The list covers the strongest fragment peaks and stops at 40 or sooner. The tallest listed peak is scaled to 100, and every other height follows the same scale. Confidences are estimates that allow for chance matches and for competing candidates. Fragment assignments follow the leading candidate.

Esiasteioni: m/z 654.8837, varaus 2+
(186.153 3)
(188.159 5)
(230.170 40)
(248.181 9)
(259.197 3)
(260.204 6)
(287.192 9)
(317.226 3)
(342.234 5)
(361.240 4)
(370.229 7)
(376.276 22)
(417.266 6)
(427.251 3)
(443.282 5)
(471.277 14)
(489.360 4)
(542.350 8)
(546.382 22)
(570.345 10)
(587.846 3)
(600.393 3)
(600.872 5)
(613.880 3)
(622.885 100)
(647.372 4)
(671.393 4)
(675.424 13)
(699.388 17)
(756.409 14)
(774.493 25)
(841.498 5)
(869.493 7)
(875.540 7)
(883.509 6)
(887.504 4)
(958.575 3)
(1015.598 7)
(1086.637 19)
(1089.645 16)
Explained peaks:
376.276  y1 +K(tmt)
489.360  y2 +L
546.382  y3 +G
675.424  y4 +E
774.493  y5 +V
875.540  y6 +T
287.192  b1 +(tmt)-G
958.575  y7-64
370.229  b2-64
471.277  b3-64
570.345  b4-64
699.388  b5-64
756.409  b6-64
869.493  b7-64
259.197  a1
622.885  parent-64^2
230.170  tag ion
Proposed peptide: (tmt)-GM(ox)TVEGLK(tmt) (0.99)
Modifications: a TMT 6/10/11-plex tag on the N-terminus, oxidation on M2 and a TMT 6/10/11-plex tag on K8 | Chemical formula: C51[13C]8H103N11[15N]2O17S | Theoretical neutral mass: 1307.7525 Da | Matched intensity: 70% | Residues the ladder does not order: none

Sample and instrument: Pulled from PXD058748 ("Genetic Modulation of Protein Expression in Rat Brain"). The sample was prepared from Rattus norvegicus. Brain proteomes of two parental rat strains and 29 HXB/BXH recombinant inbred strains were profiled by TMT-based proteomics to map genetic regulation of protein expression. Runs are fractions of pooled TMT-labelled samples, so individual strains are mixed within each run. Experimental condition: material: whole brain. For digestion, trypsin was used. MS/MS on Orbitrap Fusion, fragmentation by HCD.